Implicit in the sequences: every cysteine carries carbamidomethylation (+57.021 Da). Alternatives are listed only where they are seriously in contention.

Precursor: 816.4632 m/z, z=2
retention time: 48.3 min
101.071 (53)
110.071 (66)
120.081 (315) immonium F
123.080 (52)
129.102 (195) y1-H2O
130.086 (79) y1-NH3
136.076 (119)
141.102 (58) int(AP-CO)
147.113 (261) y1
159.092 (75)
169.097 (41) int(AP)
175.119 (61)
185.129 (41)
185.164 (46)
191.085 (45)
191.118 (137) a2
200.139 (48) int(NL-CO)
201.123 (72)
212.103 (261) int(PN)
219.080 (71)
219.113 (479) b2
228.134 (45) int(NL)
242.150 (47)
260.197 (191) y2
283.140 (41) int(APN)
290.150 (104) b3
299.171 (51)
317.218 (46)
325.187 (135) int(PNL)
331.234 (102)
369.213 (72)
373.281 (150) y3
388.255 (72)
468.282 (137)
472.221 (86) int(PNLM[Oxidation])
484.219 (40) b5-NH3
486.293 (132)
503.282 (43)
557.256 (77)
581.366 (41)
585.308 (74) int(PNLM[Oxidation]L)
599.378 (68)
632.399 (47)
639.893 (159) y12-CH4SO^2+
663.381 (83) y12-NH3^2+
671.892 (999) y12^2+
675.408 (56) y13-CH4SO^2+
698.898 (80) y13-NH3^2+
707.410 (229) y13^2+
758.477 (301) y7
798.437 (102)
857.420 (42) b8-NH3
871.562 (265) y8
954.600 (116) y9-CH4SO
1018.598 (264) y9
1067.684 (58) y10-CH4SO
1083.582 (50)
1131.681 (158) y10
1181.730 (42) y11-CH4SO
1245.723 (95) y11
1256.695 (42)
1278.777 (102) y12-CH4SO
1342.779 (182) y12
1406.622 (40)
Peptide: FAAPNLM[Oxidation]LGNTILLK
Estimated probability: 99%
PTMs: oxidation on M7
Molecular formula: C75H126N18O20S
Mass error: +0.1 ppm
Share of listed intensity explained: 76%
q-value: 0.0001
Order not shown by the fragments: F1-A2, G9-I12

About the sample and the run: Proteolytic enzyme: trypsin. Fragmentation: HCD; instrument: Orbitrap Exploris 480.